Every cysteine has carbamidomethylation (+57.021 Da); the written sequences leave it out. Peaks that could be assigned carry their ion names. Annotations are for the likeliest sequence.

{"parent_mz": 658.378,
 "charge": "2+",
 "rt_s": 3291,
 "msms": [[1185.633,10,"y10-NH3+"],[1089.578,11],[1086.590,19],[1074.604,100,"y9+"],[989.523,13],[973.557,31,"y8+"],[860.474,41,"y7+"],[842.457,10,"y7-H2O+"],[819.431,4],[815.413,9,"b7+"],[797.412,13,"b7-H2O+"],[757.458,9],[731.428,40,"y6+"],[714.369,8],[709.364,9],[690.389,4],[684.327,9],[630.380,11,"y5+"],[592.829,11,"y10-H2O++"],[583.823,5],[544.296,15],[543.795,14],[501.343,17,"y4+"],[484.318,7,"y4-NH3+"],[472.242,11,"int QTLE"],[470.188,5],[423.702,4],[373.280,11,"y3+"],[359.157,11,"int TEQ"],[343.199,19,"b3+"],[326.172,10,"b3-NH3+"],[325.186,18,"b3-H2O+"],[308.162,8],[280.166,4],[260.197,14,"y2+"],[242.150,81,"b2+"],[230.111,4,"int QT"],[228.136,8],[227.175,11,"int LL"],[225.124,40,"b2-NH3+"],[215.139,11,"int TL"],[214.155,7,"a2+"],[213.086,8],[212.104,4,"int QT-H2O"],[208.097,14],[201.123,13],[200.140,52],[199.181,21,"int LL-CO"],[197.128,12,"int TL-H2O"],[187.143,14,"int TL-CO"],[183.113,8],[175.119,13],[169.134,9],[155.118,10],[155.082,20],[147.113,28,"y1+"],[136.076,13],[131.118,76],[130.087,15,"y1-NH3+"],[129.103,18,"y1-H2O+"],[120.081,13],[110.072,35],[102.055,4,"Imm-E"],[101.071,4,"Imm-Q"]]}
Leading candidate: LQTLETEQLLK (confidence 99%)
Mods: none | Elemental formula: C58H102N14O20 | Calculated monoisotopic mass: 1314.7395 Da | Precursor neutral mass: 1314.741 Da | Order taken from the database: L1-Q2

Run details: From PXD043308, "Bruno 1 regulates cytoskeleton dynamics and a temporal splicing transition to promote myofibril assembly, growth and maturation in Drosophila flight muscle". Organism(s): Drosophila melanogaster. Recorded for this sample: material: flight muscle. Enzymatic digestion was performed using trypsin. Mass spectrometer: Q Exactive HF. Fragmentation method: HCD.